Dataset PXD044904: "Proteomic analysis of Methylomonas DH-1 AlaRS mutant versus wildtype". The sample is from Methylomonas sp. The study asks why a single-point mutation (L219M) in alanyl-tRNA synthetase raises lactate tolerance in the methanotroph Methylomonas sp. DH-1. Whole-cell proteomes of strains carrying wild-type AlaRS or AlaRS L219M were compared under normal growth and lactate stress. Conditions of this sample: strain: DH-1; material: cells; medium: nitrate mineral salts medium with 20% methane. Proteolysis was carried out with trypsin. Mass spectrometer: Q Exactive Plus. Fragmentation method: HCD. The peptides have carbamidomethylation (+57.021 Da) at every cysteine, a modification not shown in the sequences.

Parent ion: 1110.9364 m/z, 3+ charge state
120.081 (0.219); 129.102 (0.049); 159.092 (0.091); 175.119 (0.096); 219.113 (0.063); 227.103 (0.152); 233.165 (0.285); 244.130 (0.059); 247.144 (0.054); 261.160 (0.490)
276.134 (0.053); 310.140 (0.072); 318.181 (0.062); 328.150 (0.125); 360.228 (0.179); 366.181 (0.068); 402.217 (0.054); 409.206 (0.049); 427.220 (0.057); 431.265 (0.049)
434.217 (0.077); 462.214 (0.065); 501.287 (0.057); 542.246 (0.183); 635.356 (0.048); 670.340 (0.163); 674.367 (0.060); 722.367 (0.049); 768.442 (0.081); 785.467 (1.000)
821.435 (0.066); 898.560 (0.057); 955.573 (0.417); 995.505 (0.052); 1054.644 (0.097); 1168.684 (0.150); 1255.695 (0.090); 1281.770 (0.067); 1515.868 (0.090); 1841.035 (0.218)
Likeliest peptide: FLVFAGWPETVDKPEVSFLNVGIPGPVFIR (highly likely, 90%)
PTMs: none
Formula: C162H240N36O40
Precursor error: +0.6 ppm
Matched intensity: 89%
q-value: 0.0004
Measured neutral mass: 3329.787 Da
Fragment matches:
785.467,y7
261.160,b2
955.573,y9
233.165,a2
120.081,F immonium
1841.035,y17
542.246,internal PETVD
360.228,b3
670.340,internal PETVDK
227.103,internal PE
1168.684,y11
328.150,internal PET
1054.644,y10
175.119,y1
159.092,W immonium
1255.695,y23^2+
1515.868,y14
768.442,y7-NH3
310.140,internal PET-H2O
1281.770,y12
821.435,b7
462.214,internal FAGW
219.113,internal FA
318.181,internal VFA
244.130,internal DK
427.220,internal PETV
247.144,internal VF
276.134,internal FAG
431.265,internal LVFA
635.356,b6